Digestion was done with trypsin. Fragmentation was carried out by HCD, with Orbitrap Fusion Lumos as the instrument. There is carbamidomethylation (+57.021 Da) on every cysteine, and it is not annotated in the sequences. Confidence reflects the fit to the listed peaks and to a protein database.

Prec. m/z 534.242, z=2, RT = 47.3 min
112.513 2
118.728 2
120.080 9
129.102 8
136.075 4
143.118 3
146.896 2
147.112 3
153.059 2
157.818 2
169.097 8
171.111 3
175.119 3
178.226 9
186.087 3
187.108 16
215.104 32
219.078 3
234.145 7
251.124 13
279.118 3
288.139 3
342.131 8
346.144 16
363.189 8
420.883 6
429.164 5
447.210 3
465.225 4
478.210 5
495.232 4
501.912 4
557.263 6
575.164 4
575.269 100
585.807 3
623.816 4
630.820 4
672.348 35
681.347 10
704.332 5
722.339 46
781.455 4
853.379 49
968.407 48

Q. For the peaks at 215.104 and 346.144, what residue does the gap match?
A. The peaks are 131.040 apart, matching methionine (M) with residue mass 131.040.

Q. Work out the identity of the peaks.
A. {"147.112": "y1", "234.145": "y2", "363.189": "y3", "575.269": "y5", "288.139": "y5++", "722.339": "y6", "853.379": "y7", "968.407": "y8", "215.104": "b2", "346.144": "b3", "129.102": "y1-H2O", "557.263": "y5-H2O", "704.332": "y6-H2O", "187.108": "a2", "251.124": "internal-MF-CO", "279.118": "internal-MF", "342.131": "internal-PDE", "429.164": "internal-PDES", "120.080": "imm F"}

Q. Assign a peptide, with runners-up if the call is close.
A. VDMFPDESK (99%)

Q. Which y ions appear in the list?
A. y1, y2, y3, y5, y6, y7 and y8.

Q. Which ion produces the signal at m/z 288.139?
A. m/z 288.139: y5++, the last 5 residues (PDESK), charge 2+.

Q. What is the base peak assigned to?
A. The peak at m/z 575.269 belongs to y5, i.e. the last 5 residues (PDESK), charge 1+.

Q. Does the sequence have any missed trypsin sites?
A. No missed cleavages.